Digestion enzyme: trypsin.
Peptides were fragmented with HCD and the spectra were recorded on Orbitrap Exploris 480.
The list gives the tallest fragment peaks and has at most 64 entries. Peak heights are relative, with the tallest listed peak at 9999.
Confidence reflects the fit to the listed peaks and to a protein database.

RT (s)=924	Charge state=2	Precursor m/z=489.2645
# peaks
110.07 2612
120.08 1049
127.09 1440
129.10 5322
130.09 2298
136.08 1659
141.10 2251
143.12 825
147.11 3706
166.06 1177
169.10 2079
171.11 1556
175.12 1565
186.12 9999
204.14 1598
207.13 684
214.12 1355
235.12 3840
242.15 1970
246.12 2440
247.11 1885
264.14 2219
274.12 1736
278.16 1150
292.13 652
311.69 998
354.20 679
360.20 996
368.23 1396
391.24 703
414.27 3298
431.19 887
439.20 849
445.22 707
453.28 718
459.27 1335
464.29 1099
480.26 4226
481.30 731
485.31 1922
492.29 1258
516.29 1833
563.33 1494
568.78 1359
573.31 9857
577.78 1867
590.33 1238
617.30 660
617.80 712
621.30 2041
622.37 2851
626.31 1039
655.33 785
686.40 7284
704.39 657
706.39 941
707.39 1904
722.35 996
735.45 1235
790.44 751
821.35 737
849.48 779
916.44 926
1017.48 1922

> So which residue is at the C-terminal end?
Arginine (R).

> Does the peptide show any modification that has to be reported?
The answer is no.

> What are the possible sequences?
  QYLGGVNAR	confident, 99%

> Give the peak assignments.
175.12 -> y(1) +R, 360.20 -> y(3) +NA, 459.27 -> y(4) +V, 516.29 -> y(5) +G, 573.31 -> y(6) +G, 686.40 -> y(7) +L, 292.13 -> b(2) +QY, 274.12 -> b(2)-18, 445.22 -> b(4)-17, 264.14 -> a(2), 480.26 -> parent-18^2, 214.12 -> GGV internal, 136.08 -> Imm-Y

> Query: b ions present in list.
b2.